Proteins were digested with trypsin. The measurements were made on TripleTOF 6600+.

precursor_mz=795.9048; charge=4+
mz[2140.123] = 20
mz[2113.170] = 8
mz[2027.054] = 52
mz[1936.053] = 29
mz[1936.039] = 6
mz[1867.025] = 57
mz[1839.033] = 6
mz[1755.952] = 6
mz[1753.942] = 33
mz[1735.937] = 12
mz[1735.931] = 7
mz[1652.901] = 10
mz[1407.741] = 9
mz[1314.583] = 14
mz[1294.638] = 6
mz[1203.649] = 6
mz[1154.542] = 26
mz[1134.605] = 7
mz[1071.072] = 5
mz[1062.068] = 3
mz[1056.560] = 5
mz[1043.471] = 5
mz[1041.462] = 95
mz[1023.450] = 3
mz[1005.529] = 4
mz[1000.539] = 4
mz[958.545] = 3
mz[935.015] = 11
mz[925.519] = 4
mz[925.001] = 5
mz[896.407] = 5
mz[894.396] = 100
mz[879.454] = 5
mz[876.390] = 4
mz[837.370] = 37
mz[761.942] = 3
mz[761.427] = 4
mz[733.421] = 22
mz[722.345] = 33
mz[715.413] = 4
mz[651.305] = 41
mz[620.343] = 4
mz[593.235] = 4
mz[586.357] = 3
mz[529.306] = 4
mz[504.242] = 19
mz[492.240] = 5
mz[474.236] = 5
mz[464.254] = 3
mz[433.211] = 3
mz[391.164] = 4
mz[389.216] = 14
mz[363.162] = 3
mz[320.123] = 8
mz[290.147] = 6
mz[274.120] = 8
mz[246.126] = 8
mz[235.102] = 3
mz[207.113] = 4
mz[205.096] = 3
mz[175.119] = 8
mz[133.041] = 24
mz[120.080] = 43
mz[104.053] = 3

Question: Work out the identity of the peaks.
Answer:
104.053 → M immonium
120.080 → F immonium
133.041 → C(cam) immonium
175.119 → y1
205.096 → int FG
207.113 → a2
274.120 → b3-H2O
290.147 → y2
320.123 → int FGD
389.216 → y3
391.164 → int FGDA
433.211 → int IFGD
474.236 → b5-H2O
492.240 → b5
504.242 → y4
529.306 → b10²⁺
620.343 → b6
651.305 → y5
715.413 → b7-H2O
722.345 → y6
733.421 → b7
761.427 → b14²⁺
837.370 → y7
876.390 → y8-H2O
894.396 → y8
925.001 → b17-H2O²⁺
925.519 → b17-NH3²⁺
958.545 → b9
1005.529 → b18-NH3²⁺
1023.450 → y9-H2O
1041.462 → y9
1062.068 → b19-NH3²⁺
1154.542 → y10
1314.583 → y11
1652.901 → b15
1735.931 → b16-H2O
1753.942 → b16
1839.033 → a17
1867.025 → b17
2027.054 → b18
2140.123 → b19

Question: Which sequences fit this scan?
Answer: FSGSLKLPQVPRPNMTIC[Carbamidomethyl]IFGDAFDVDR
Reliability: 99%
Not ruled out: none found

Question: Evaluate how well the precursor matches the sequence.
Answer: By calculation the m/z is 795.9047, which means an error of +0.2 ppm.

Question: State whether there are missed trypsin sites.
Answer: missed=1; after K6.

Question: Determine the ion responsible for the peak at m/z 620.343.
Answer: mz=620.343; ion=b6; description=the first 6 residues (FSGSLK), charge 1+